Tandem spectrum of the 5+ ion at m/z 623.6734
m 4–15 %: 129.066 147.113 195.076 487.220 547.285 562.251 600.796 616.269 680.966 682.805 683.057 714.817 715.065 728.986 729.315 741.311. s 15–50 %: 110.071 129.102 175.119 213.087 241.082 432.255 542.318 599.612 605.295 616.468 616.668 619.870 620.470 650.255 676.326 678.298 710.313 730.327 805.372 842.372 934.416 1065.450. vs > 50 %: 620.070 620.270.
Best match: QEEEREQGSDEISHHEKMEEEDKER via the M+1 peak
Match confidence: 0.90
Mods: none
Elemental formula: C123H193N39O54S
Explained intensity: 65%
Annotated peaks:
* 175.12 = y(1)
* 432.26 = y(3)
* 547.29 = y(4)
* 676.33 = y(5)
* 805.37 = y(6)
* 934.42 = y(7)
* 1065.45 = y(8)
* 730.33 = y(11)^2
* 487.22 = y(11)^3
* 842.37 = y(13)^2
* 599.61 = y(14)^3
* 680.97 = y(16)^3
* 728.99 = y(18)^3
* 241.08 = b(2)-NH3
* 650.26 = b(11)-H2O^2
* 619.87 = precursor-H2O^5
* 620.07 = precursor-NH3^5
* 110.07 = Imm-H
* 620.27 = precursor-NH3^5 13C
* 620.47 = precursor-NH3^5 13C2
* 729.32 = y(18)^3 13C

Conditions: Species: Homo sapiens. The sample: clinical group: histologically normal; time: adult; material: urinary bladder; extract: SDS-PAGE gel protein fractionation; method: gel fractionation, LTQ Orbitrap Elite; fraction: 12. Digestion was done with trypsin. Note that fragmentation was by HCD.